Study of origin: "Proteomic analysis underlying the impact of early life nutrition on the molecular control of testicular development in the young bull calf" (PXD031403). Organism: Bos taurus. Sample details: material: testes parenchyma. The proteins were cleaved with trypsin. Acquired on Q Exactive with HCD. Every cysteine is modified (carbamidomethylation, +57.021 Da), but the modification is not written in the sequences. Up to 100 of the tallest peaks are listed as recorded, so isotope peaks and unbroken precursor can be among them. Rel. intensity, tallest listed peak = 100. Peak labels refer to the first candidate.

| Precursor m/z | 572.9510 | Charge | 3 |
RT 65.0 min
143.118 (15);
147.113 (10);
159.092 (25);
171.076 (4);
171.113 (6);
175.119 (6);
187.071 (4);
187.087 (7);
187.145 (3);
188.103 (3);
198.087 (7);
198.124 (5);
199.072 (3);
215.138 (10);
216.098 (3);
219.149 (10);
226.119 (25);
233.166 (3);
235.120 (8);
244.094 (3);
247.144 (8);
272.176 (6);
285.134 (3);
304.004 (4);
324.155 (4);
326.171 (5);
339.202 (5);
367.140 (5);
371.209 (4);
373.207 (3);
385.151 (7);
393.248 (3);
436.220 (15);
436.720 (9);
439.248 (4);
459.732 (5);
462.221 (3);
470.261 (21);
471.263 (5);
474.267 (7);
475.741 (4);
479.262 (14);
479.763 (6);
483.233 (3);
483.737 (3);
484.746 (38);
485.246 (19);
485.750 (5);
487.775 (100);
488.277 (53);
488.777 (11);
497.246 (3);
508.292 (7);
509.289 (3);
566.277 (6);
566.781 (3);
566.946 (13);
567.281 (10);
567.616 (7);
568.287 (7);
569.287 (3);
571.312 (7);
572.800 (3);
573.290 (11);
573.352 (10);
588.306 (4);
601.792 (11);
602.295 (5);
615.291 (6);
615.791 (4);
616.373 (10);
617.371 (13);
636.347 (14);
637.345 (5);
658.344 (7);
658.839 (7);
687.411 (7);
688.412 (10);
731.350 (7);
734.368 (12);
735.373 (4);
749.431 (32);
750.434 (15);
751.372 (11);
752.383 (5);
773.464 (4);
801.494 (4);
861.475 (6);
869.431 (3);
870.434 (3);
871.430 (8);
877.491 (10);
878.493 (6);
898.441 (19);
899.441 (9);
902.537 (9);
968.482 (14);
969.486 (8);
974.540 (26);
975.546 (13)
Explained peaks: y1 +K = 147.113; y3 +PE = 373.207; y4 +P = 470.261; y5 +T = 571.312; y6 +Y = 734.368; y7 +H = 871.430; y7 2+ = 436.220; y8 +P = 968.482; y8 2+ = 484.746; y9 2+ +Y = 566.277; y10 2+ +A = 601.792; y11 2+ +L = 658.344; y12 2+ +W = 751.372; b2 +QS = 216.098; y8-H2O 2+ = 475.741; b2-H2O = 198.087; b2-NH3 = 199.072; b3-NH3 = 385.151; b4-H2O = 497.246; b6-H2O = 731.350; b8-H2O 2+ = 483.233; b10-H2O 2+ = 615.291; a2 = 188.103; parent-H2O 3+ = 566.946; internal-PPE = 324.155; internal-WLA = 371.209; imm(W) = 159.092; y7 2+ iso1 = 436.720; y4 iso1 = 471.263; b8-H2O 2+ iso1 = 483.737; y8 2+ iso1 = 485.246; y8 2+ iso2 = 485.750; y9 2+ iso1 = 566.781; parent-H2O 3+ iso1 = 567.281; parent-H2O 3+ iso2 = 567.616; y10 2+ iso1 = 602.295; b10-H2O 2+ iso1 = 615.791; y6 iso1 = 735.373; y8 iso1 = 969.486
Rank 1: QSWLAYPHYTPPEK - 99%
PTMs: none
Elemental formula: C82H113N19O22
Monoisotopic mass: 1715.8308 Da
Precursor error: +0.2 ppm
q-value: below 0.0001
Source protein: Prenylcysteine oxidase 1 (PCYOX1, F1N2K1)
Position in protein: 434-447
Species: Bos taurus